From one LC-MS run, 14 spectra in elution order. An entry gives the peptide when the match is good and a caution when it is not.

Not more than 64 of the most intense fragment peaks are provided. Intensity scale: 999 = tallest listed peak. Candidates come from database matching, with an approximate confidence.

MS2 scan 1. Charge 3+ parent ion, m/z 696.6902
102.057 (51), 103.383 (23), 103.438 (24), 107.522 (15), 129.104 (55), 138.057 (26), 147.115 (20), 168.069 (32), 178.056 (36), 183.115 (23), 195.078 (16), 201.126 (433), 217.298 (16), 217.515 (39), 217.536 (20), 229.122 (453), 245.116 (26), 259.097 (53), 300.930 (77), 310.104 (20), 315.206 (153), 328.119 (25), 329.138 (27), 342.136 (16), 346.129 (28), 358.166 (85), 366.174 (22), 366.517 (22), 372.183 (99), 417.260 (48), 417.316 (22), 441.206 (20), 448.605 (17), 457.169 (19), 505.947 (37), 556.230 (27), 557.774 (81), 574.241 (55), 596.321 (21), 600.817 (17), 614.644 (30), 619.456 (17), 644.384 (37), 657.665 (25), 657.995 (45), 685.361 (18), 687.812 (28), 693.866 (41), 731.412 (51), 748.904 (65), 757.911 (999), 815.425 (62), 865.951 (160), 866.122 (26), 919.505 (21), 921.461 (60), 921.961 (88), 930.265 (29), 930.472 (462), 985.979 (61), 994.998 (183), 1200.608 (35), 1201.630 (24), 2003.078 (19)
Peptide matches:
1. VEETDPGIRGDTSSGGSKPAK - 0.90
Chemical formula: C85H142N26O35
Backbone bonds with an ion: 10 of 20
From protein: Elongation factor P (efp, A0AAW9K1X3)
Neutral mass: 2087.049 Da
Order not fixed by the main ion series: P6-D11, T12-S13, G15-K18, P19-A20
Matched peaks: 757.911 -> y16^2, 930.472 -> y19^2, 229.122 -> b2, 201.126 -> a2, 994.998 -> y20^2, 865.951 -> y18^2, 315.206 -> y3, 921.961 -> y19-NH3^2, 358.166 -> b3, 748.904 -> y16-H2O^2, 815.425 -> y17^2, 985.979 -> y20-H2O^2, 921.461 -> y19-H2O^2, 129.104 -> y1-H2O, 574.241 -> b5, 259.097 -> int(EE), 102.057 -> imm. E, 731.412 -> y8, 644.384 -> y7, 346.129 -> int(ETD), 556.230 -> b5-H2O, 328.119 -> int(ETD-H2O), 596.321 -> int(PGIRGD), 919.505 -> y10, 147.115 -> y1, 441.206 -> b4-H2O

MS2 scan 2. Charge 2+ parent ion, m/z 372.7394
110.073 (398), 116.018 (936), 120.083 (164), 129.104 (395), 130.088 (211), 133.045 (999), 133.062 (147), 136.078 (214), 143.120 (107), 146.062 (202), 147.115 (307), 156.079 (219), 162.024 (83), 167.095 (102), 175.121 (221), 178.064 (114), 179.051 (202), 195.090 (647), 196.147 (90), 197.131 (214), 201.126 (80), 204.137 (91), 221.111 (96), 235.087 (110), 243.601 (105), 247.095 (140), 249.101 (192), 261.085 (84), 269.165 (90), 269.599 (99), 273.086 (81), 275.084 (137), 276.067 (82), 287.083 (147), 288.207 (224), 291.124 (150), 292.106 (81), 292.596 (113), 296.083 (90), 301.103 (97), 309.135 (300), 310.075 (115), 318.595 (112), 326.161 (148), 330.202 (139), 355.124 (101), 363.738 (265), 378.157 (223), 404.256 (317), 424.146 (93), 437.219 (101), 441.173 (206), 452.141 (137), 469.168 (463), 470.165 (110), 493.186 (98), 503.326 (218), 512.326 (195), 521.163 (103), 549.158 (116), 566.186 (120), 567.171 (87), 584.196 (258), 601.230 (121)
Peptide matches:
1. QLVGSLK - 0.90
Chemical formula: C33H61N9O10
Backbone bonds with an ion: 3 of 6
From protein: Type III restriction-modification system DNA endonuclease res (hsdR, A0A1Z5AXF8)
Neutral mass: 743.464 Da
Order not fixed by the main ion series: Q1-L2, G4-L6
Matched peaks: 404.256 -> y4, 147.115 -> y1, 503.326 -> y5, 130.088 -> y1-NH3, 330.202 -> y3-NH3

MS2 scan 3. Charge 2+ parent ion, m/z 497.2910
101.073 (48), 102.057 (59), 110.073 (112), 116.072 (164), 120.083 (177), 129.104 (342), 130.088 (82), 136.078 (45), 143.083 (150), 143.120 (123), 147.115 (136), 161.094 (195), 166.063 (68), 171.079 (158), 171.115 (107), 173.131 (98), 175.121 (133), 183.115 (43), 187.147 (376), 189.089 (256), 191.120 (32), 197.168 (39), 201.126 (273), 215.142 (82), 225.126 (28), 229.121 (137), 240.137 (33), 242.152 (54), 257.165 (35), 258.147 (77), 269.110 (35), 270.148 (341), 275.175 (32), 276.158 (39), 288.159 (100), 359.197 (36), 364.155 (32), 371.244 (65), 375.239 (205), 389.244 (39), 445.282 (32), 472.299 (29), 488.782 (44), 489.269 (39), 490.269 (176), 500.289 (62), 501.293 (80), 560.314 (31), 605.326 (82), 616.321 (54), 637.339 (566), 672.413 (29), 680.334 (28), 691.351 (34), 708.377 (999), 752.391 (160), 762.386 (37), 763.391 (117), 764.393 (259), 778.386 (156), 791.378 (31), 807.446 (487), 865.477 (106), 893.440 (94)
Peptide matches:
1. KLFTDLEK - 0.90
Chemical formula: C46H76N10O14
Backbone bonds with an ion: 5 of 7
From protein: Class C sortase (CNY62_04235, A0A1D2LLJ2)
Neutral mass: 992.567 Da
Order not fixed by the main ion series: F3-D5
Matched peaks: 129.104 -> y1-H2O, 120.083 -> imm. F, 752.391 -> y6, 147.115 -> y1, 865.477 -> y7, 130.088 -> y1-NH3, 258.147 -> y2-H2O, 371.244 -> b3-H2O, 102.057 -> imm. E, 488.782 -> parent-NH3^2, 276.158 -> y2, 389.244 -> y3, 472.299 -> b4-H2O
Probable co-eluting peptide: STVAFDTVR (2+), giving 175.121 -> y1, 189.089 -> b2, 288.159 -> b3, 359.197 -> b4, 375.239 -> y3, 490.269 -> y4, 637.339 -> y5, 708.377 -> y6, 807.446 -> y7

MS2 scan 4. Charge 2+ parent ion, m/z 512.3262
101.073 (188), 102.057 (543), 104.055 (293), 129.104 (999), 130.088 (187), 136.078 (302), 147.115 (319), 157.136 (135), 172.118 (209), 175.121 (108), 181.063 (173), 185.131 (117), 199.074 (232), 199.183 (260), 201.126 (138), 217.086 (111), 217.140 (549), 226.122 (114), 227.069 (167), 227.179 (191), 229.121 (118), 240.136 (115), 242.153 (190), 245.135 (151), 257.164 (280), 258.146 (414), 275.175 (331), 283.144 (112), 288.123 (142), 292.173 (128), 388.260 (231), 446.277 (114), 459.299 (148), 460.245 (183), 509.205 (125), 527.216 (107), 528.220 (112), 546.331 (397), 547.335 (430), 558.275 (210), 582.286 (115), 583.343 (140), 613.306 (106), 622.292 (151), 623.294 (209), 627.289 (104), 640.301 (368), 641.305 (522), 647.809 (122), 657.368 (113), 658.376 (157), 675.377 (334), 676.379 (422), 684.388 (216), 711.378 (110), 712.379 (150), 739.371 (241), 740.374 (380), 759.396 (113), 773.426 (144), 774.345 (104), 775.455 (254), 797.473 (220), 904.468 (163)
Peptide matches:
1. LLLTHISAR - 0.90
Chemical formula: C46H82N14O12
Backbone bonds with an ion: 5 of 8
Neutral mass: 1022.638 Da
Order not fixed by the main ion series: I6-A8
Matched peaks: 199.183 -> a2, 797.473 -> y7, 684.388 -> y6, 227.179 -> b2, 583.343 -> y5, 292.173 -> y5^2, 446.277 -> y4, 175.121 -> y1
Probable co-eluting peptide: EDGDKIVVESALQK (3+), giving 147.115 -> y1, 275.175 -> y2, 388.260 -> y3, 459.299 -> y4, 546.331 -> y5, 675.377 -> y6

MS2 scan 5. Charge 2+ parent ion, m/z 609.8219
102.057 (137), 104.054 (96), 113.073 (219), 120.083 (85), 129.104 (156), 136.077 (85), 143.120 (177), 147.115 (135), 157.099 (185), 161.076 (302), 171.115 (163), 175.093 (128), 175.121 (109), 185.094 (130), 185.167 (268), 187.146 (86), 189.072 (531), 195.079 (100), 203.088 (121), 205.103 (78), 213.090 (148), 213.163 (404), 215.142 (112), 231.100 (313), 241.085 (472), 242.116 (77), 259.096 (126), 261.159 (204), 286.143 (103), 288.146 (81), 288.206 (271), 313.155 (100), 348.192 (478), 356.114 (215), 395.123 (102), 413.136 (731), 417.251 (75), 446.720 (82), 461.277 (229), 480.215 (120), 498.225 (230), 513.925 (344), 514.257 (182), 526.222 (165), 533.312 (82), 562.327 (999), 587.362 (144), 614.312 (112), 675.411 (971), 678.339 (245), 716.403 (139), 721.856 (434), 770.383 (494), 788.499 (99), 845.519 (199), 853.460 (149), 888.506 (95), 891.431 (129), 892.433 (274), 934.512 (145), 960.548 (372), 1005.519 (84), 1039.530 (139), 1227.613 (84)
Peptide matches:
1. EEDGLITLSGGK - 0.99
Chemical formula: C51H87N13O21
Backbone bonds with an ion: 9 of 11
From protein: Alpha-glycerophosphate oxidase (glpO, A0AAW9K5G9)
Neutral mass: 1217.629 Da
Order not fixed by the main ion series: none
Matched peaks: 562.327 -> y6, 675.411 -> y7, 413.136 -> b4-H2O, 348.192 -> y4, 241.085 -> b2-H2O, 960.548 -> y10, 231.100 -> a2, 461.277 -> y5, 356.114 -> b3-H2O, 261.159 -> y3, 845.519 -> y9, 143.120 -> int(GL-CO), 526.222 -> b5-H2O, 171.115 -> int(GL), 129.104 -> y1-H2O, 102.057 -> a1, 147.115 -> y1, 259.096 -> b2, 215.142 -> int(IT), 286.143 -> int(DGL), 788.499 -> y8, 187.146 -> int(IT-CO)
Probable co-eluting peptide: GMVPSGASTGEHEAVELR (3+), giving 175.121 -> y1, 189.072 -> b2, 288.206 -> y2, 417.251 -> y3, 587.362 -> y5, 716.403 -> y6, 853.460 -> y7, 1039.530 -> y9, 1227.613 -> y11

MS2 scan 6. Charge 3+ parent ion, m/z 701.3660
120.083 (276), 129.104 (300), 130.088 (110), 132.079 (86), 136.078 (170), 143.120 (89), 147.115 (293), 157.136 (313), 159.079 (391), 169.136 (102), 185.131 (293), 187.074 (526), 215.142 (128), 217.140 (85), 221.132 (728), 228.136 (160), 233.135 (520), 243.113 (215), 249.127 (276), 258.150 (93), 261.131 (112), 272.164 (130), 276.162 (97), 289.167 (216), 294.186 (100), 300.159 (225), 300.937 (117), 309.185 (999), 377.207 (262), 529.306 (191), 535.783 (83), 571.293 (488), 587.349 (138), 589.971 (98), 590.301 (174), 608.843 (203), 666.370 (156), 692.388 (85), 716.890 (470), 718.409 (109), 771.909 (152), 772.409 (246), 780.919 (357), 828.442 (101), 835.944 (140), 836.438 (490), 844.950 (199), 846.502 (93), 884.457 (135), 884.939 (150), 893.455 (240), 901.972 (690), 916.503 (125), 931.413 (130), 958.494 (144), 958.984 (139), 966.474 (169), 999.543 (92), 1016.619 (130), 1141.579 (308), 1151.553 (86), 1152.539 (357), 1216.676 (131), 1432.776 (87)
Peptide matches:
1. DAINQQTDAEGLKELVTEK - 0.99
Chemical formula: C88H148N24O35
Backbone bonds with an ion: 12 of 18
From protein: Tyrosine--tRNA ligase (tyrS, A0AAW9JQI6)
Neutral mass: 2101.076 Da
Order not fixed by the main ion series: D1-A2, D8-E10, G11-L12, E14-V16
Matched peaks: 901.972 -> y16^2, 187.074 -> b2, 836.438 -> y15-NH3^2, 716.890 -> y13^2, 159.079 -> a2, 780.919 -> y14^2, 157.136 -> int(AI-CO), 129.104 -> y1-H2O, 147.115 -> y1, 185.131 -> int(AI), 377.207 -> y3, 772.409 -> y14-NH3^2, 893.455 -> y16-NH3^2, 300.159 -> b3, 243.113 -> int(NQ), 844.950 -> y15^2, 228.136 -> int(IN), 666.370 -> y12^2, 771.909 -> y14-H2O^2, 835.944 -> y15-H2O^2, 272.164 -> a3, 1016.619 -> y9, 130.088 -> y1-NH3, 718.409 -> y6, 276.162 -> y2, 846.502 -> y7, 258.150 -> y2-H2O, 1432.776 -> y13

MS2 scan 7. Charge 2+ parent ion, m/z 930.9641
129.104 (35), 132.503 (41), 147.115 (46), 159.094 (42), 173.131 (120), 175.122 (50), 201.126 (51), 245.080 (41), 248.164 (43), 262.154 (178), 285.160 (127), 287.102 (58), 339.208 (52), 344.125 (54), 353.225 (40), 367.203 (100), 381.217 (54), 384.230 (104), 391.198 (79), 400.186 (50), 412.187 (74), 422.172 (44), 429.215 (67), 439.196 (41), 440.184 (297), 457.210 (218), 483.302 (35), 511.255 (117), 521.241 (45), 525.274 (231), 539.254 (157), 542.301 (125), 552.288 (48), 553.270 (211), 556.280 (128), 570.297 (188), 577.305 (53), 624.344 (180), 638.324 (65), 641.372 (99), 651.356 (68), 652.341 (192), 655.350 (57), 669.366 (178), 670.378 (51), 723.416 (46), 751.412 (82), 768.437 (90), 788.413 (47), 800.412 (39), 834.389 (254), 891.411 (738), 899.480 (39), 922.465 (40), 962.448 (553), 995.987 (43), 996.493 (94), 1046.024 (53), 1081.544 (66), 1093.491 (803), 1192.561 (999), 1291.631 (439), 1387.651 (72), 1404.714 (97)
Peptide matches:
1. IGDGNLVVMAGPC[+57.0215]SVESR - 0.99
Chemical formula: C76H129N23O27S2
Backbone bonds with an ion: 11 of 17
From protein: 3-deoxy-7-phosphoheptulonate synthase (aroF, A0AAW9JVY2)
Neutral mass: 1859.914 Da
Order not fixed by the main ion series: I1-N5, P12-C13, S14-V15
Matched peaks: 1192.561 -> y11, 1093.491 -> y10, 891.411 -> y8, 962.448 -> y9, 1291.631 -> y12, 440.184 -> b5-NH3, 834.389 -> y7, 457.210 -> b5, 553.270 -> b6-NH3, 652.341 -> b7-NH3, 570.297 -> b6, 262.154 -> y2, 669.366 -> b7, 285.160 -> int(GNL), 542.301 -> a6, 384.230 -> int(GNLV), 641.372 -> a7, 1404.714 -> y13, 768.437 -> b8, 751.412 -> b8-NH3, 391.198 -> y3, 651.356 -> b7-H2O, 429.215 -> a5, 287.102 -> int(DGN), 344.125 -> int(GDGN), 577.305 -> y5, 175.122 -> y1, 400.186 -> int(DGNL), 552.288 -> b6-H2O, 439.196 -> b5-H2O, 899.480 -> b9

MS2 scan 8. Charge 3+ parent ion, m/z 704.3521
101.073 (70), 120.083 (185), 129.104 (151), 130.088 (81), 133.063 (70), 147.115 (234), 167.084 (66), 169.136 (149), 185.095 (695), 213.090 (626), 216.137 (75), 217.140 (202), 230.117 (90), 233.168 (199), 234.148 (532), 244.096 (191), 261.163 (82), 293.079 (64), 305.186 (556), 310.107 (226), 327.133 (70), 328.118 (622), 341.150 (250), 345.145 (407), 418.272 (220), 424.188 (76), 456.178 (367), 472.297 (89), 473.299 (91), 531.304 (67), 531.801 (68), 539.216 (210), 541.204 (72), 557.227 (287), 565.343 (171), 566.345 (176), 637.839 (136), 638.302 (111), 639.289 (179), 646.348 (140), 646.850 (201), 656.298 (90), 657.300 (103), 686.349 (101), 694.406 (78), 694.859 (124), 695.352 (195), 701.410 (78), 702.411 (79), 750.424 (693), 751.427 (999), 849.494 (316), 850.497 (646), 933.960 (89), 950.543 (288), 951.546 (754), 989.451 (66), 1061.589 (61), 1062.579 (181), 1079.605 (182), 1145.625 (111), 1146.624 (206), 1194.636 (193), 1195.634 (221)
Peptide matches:
1. IMDEEILFLHHDENLDK - 0.60
Neutral mass: 2110.034 Da
Matched peaks: 147.115 -> y1, 217.140 -> a2, 120.083 -> imm. F, 933.960 -> y15^2, 130.088 -> y1-NH3, 989.451 -> y8-H2O

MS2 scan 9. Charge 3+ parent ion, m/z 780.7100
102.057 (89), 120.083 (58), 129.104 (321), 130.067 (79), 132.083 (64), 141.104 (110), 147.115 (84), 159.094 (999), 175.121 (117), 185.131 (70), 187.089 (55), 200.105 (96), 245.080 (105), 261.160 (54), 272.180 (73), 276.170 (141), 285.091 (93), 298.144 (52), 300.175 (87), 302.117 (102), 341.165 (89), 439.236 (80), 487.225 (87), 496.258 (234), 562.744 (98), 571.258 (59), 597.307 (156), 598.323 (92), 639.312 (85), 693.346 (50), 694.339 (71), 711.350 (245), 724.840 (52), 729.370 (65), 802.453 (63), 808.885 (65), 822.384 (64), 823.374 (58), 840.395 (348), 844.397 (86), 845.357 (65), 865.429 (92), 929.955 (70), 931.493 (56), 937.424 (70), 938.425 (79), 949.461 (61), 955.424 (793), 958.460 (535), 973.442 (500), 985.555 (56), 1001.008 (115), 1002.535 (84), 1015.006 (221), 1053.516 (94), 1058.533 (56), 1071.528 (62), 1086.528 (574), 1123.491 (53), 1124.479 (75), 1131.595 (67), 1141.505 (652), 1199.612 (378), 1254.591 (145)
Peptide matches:
1. KPGSEVMDEILWDENTGYTR - 0.99
Chemical formula: C101H154N26O36S
Backbone bonds with an ion: 14 of 19
From protein: Chorismate synthase (aroC, A0AAW9K5P3)
Neutral mass: 2339.108 Da
Order not fixed by the main ion series: K1-V6
Matched peaks: 159.094 -> imm. W, 955.424 -> y8, 1141.505 -> y9, 1086.528 -> b10, 973.442 -> b9, 1199.612 -> b11, 840.395 -> y7, 711.350 -> y6, 496.258 -> y4, 597.307 -> y5, 1254.591 -> y10, 276.170 -> y2, 175.121 -> y1, 245.080 -> int(DE), 302.117 -> int(WD), 562.744 -> y9-NH3^2, 598.323 -> b6, 102.057 -> imm. E, 300.175 -> int(LW), 487.225 -> b9^2, 844.397 -> b8, 439.236 -> y3, 1124.479 -> y9-NH3, 272.180 -> int(LW-CO), 729.370 -> b7, 822.384 -> y7-H2O, 571.258 -> y9^2, 823.374 -> y7-NH3, 1058.533 -> a10, 1123.491 -> y9-H2O, 693.346 -> b12^2

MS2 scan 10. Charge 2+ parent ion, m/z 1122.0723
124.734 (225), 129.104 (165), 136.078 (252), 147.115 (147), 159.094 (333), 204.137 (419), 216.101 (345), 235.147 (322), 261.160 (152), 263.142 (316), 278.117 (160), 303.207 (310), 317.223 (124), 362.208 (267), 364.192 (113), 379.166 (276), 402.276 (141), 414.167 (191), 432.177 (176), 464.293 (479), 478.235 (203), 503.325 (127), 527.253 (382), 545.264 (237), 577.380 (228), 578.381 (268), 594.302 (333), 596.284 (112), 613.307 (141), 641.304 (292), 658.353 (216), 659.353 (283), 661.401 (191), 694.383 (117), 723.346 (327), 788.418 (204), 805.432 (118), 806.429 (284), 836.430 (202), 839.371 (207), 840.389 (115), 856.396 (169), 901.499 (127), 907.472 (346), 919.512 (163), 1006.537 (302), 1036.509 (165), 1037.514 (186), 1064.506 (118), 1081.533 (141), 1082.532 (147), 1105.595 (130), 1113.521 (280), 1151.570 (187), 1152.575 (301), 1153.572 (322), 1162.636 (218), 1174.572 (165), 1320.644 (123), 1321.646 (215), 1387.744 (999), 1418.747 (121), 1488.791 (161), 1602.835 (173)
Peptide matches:
1. YVTNYNTPQGVVALETMTNK - 0.99
Chemical formula: C98H155N25O33S
Backbone bonds with an ion: 16 of 19
From protein: DUF1934 domain-containing protein (RAK27_09505, A0AAW9JUF0)
Neutral mass: 2242.130 Da
Order not fixed by the main ion series: Y1-V2, P8-Q9, T16-M17
Matched peaks: 1387.744 -> y13, 907.472 -> y8, 216.101 -> int(TN), 594.302 -> y5, 723.346 -> y6, 235.147 -> a2, 263.142 -> b2, 1006.537 -> y9, 641.304 -> b5, 379.166 -> int(TNY), 362.208 -> y3, 136.078 -> imm. Y, 1162.636 -> y11, 839.371 -> b7-NH3, 478.235 -> b4, 836.430 -> y7, 1602.835 -> y15, 856.396 -> b7, 129.104 -> y1-H2O, 1488.791 -> y14, 278.117 -> int(NY), 261.160 -> y2, 147.115 -> y1, 613.307 -> a5, 1105.595 -> y10, 694.383 -> y13^2, 364.192 -> b3
Probable co-eluting peptide: ANWGSDDC[+57.0215]AIAC[+57.0215]C[+57.0215]VSATVVGK (2+), giving 204.137 -> y2, 303.207 -> y3, 402.276 -> y4, 503.325 -> y5, 661.401 -> y7, 1151.570 -> y11

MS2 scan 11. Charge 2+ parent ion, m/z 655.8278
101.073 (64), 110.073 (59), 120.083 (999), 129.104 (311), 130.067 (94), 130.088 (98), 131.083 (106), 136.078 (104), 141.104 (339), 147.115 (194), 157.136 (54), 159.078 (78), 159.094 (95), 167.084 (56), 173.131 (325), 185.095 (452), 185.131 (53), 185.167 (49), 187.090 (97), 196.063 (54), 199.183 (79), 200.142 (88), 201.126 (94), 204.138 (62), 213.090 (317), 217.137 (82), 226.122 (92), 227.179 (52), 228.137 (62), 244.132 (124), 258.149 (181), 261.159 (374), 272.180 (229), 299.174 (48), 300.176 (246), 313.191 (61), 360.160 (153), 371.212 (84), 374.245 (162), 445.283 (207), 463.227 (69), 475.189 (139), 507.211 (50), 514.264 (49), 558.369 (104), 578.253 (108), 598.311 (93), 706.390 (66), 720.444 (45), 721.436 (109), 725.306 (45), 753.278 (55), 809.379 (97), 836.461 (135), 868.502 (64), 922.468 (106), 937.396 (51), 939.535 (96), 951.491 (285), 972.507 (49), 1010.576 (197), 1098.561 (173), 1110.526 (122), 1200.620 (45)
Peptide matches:
1. DPFDDYLAINK - 0.99
Chemical formula: C60H87N13O20
Backbone bonds with an ion: 10 of 10
From protein: GTPase Obg (obgE, A0AAW9JWZ7)
Neutral mass: 1309.641 Da
Order not fixed by the main ion series: none
Matched peaks: 120.083 -> imm. F, 185.095 -> a2, 261.159 -> y2, 213.090 -> b2, 129.104 -> y1-H2O, 951.491 -> y8, 445.283 -> y4, 147.115 -> y1, 1098.561 -> y9, 374.245 -> y3, 360.160 -> b3, 475.189 -> b4, 836.461 -> y7, 244.132 -> y2-NH3, 721.436 -> y6, 558.369 -> y5, 136.078 -> imm. Y, 130.088 -> y1-NH3, 598.311 -> y10^2, 200.142 -> int(IN-CO), 463.227 -> int(DYLA), 228.137 -> int(IN), 753.278 -> b6, 157.136 -> int(LA-CO), 185.131 -> int(LA), 507.211 -> int(DDYL), 299.174 -> int(AIN)

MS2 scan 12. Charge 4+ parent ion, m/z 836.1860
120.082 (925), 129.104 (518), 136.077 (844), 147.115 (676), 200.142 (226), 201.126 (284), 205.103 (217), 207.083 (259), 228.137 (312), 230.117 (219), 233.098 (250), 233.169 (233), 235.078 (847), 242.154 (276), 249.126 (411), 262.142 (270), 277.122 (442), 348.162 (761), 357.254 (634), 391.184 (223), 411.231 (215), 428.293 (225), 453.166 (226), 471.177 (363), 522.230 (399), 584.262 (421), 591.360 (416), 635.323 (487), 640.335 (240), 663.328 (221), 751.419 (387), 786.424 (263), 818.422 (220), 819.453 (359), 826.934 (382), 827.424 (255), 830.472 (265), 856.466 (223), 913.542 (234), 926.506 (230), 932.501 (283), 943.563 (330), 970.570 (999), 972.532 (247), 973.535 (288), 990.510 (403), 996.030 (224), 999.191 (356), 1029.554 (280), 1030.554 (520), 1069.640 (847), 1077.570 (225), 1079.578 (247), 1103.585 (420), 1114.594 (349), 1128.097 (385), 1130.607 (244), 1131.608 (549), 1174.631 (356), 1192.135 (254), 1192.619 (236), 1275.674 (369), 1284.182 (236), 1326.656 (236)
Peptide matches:
1. M[+15.9949]SLAENIALQTYYQKPLSNHGFLDYPAIK - 0.90
Chemical formula: C153H233N37O45S
Backbone bonds with an ion: 11 of 28
From protein: ABC transporter ATP-binding protein (RAK27_09340, A0AAW9K6I4)
Neutral mass: 3340.715 Da
Order not fixed by the main ion series: M1-S2, A4-I7, A8-L9, Y13-K15, P16-D24, P26-I28
Matched peaks: 120.082 -> imm. F, 235.078 -> b2, 136.077 -> imm. Y, 348.162 -> b3, 147.115 -> y1, 129.104 -> y1-H2O, 591.360 -> y5, 1128.097 -> y19^2, 1275.674 -> y22-NH3^2, 786.424 -> y14^2, 207.083 -> a2, 1192.135 -> y20^2, 1284.182 -> y22^2, 428.293 -> y4, 1077.570 -> y18^2, 996.030 -> y17^2, 856.466 -> y22^3

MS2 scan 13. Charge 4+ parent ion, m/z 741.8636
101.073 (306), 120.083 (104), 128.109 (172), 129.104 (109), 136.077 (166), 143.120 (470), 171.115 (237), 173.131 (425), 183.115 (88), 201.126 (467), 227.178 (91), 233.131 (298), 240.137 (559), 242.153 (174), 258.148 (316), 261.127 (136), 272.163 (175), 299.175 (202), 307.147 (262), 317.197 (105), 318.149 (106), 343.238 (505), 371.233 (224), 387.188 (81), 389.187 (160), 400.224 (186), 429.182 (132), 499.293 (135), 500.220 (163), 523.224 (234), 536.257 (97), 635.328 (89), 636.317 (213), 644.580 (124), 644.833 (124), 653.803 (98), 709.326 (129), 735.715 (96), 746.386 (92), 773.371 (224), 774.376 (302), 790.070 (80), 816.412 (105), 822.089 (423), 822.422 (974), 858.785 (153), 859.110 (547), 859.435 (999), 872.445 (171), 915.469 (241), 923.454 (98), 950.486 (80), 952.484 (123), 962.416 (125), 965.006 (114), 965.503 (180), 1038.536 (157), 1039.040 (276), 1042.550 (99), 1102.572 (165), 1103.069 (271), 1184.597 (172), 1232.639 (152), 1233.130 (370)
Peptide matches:
1. DSGTATDKDAVSVGILQYMEHNSLDAAR - 0.90
Chemical formula: C123H198N36O47S
Backbone bonds with an ion: 7 of 27
From protein: ABC transporter substrate-binding protein (RAK27_06780, A0AAW9JSW3)
Neutral mass: 2963.425 Da
Order not fixed by the main ion series: D1-A10, S12-V13, G14-I15, L16-Q17, Y18-H21, N22-D25, A26-R28
Matched peaks: 859.435 -> y15^2, 101.073 -> imm. Q, 774.376 -> y13^2, 136.077 -> imm. Y, 709.326 -> y12-NH3^2, 962.416 -> b10, 952.484 -> y17^2, 317.197 -> y3, 653.803 -> y11^2, 746.386 -> y7, 635.328 -> y17^3
Probable co-eluting peptide: VTGIQPYGAFVSLDKDTQGLVHISEC[+57.0215]K (4+), giving 201.126 -> b2, 258.148 -> b3, 307.147 -> y2, 371.233 -> b4, 499.293 -> b5, 523.224 -> y4, 773.371 -> y6, 872.445 -> y7, 1042.550 -> y9

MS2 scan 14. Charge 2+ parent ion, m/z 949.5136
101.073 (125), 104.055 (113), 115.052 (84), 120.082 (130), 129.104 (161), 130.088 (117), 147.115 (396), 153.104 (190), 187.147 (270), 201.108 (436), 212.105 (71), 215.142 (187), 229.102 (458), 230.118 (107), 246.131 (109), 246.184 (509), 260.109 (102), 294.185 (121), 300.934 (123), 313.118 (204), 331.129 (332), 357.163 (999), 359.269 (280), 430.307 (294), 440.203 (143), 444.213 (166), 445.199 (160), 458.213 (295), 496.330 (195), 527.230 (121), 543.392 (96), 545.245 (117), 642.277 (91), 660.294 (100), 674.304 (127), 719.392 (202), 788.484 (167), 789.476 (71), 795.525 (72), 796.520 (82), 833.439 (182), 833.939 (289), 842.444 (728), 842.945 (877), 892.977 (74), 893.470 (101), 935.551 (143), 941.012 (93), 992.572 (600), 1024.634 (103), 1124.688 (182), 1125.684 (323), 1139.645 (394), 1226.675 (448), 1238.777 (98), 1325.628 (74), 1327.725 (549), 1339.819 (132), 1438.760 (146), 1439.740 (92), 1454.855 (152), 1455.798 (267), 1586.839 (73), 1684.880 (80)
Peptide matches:
1. LTPMQTSFGFNMLAIVK - 0.99
Chemical formula: C87H140N20O23S2
Backbone bonds with an ion: 15 of 16
From protein: DNA gyrase subunit A (gyrA, A0AAW9K1X2)
Neutral mass: 1897.013 Da
Order not fixed by the main ion series: N11-M12
Matched peaks: 357.163 -> int(PMQ), 842.945 -> y15^2 13C, 842.444 -> y15^2, 992.572 -> y9, 1327.725 -> y12, 246.184 -> y2, 229.102 -> int(PM), 1226.675 -> y11, 201.108 -> int(PM-CO), 147.115 -> y1, 1139.645 -> y10, 458.213 -> int(TPMQ), 430.307 -> y4, 833.939 -> y15-H2O^2 13C, 359.269 -> y3, 187.147 -> a2, 1455.798 -> y13, 719.392 -> y13-H2O^2, 215.142 -> b2, 833.439 -> y15-H2O^2, 788.484 -> y7, 129.104 -> y1-H2O, 1438.760 -> y13-NH3, 935.551 -> y8, 120.082 -> imm. F, 101.073 -> imm. Q, 294.185 -> b3-H2O, 130.088 -> y1-NH3, 545.245 -> int(PMQTS), 104.055 -> imm. M, 230.118 -> int(QT), 260.109 -> int(MQ), 543.392 -> y5, 892.977 -> y16^2, 1586.839 -> y14, 212.105 -> int(QT-H2O)

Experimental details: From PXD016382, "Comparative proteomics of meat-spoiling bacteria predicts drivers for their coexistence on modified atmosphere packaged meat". Sample details: material: bacterial cells; medium: meat simulation medium; time: exponential growth phase. Enzymatic digestion was performed using trypsin. MS2 spectra: HCD, acquired on Q Exactive HF-X.